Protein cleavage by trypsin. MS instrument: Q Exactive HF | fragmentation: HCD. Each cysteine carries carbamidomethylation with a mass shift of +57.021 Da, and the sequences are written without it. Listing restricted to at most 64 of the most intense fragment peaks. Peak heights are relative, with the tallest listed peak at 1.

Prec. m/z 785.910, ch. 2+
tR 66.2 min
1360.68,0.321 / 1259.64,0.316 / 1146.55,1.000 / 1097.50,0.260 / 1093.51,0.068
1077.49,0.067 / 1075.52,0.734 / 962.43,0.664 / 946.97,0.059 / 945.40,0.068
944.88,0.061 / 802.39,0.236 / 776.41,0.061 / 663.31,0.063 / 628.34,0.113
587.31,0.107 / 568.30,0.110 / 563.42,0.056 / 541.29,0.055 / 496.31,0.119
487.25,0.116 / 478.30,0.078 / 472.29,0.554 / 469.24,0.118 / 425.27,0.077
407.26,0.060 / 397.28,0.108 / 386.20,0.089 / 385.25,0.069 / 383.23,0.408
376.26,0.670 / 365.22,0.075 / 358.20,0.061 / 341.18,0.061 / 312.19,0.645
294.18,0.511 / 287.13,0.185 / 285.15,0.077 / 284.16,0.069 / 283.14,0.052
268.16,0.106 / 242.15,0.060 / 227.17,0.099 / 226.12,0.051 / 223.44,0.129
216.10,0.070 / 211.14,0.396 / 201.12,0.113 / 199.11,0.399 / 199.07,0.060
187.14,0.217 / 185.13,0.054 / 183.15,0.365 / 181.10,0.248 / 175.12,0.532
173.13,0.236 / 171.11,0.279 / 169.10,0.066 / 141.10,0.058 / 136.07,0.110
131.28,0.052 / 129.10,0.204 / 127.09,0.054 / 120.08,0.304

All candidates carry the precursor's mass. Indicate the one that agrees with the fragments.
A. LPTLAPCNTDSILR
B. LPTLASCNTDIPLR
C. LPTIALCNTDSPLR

C: LPTIALCNTDSPLR.

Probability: 99%
Fragment matches: y_1 +R 175.12, y_3 +PL 385.25, y_4 +S 472.29, y_5 +D 587.31, y_7 +NT 802.39, y_8 +C 962.43, y_9 +L 1075.52, y_10 +A 1146.55, y_11 +I 1259.64, y_12 +T 1360.68, b_2 +LP 211.14, b_3 +T 312.19, b_4 +I 425.27, b_5 +A 496.31, y_8-NH3 945.40, b_3-H2O 294.18, b_4-H2O 407.26, b_5-H2O 478.30, a_2 183.15, a_4 397.28, internal PT-CO 171.11, internal PT-H2O 181.10, internal IA 185.13, internal PT 199.11, internal NT 216.10, internal PTIA 383.23